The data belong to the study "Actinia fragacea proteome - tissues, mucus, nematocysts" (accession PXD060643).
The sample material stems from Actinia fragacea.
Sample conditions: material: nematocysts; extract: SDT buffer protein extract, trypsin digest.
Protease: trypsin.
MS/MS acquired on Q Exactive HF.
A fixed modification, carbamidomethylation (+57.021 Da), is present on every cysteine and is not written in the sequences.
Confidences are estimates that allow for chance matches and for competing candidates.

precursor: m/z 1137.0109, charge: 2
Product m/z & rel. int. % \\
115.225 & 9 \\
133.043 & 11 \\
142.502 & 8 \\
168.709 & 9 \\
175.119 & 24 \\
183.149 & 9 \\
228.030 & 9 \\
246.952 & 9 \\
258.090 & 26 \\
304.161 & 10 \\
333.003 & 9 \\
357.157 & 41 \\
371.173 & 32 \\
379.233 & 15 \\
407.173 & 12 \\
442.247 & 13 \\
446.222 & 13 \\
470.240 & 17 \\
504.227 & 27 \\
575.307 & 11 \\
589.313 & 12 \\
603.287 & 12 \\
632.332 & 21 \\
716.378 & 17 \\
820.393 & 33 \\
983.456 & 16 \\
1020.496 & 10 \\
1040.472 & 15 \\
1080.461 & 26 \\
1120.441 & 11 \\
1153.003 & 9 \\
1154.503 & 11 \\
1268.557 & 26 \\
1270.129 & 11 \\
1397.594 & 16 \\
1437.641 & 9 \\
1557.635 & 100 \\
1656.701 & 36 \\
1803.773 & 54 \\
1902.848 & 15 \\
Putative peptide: LPCVFVCENNGYGMGTAVER (almost certain)
PTMs: only the fixed ones | Calculated mass: 2272.0075 Da | Precursor error: -0.1 ppm | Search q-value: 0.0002 | Observed mass: 2272.007 Da | Residues the ladder does not order: P2-C3, G13-M14, T16-V18
Peak assignments: 133.043: imm C(cam), 175.119: y1+, 183.149: a2+, 258.090: internal PC, 304.161: y2+, 357.157: internal PCV, 371.173: b3+, 407.173: internal CVF, 442.247: a4+, 470.240: b4+, 504.227: internal PCVF, 575.307: y5+, 632.332: y6+, 716.378: b6+, 820.393: y8+, 983.456: y9+, 1040.472: y10+, 1080.461: y19++, 1154.503: y11+, 1268.557: y12+, 1397.594: y13+, 1557.635: y14+, 1656.701: y15+, 1803.773: y16+, 1902.848: y17+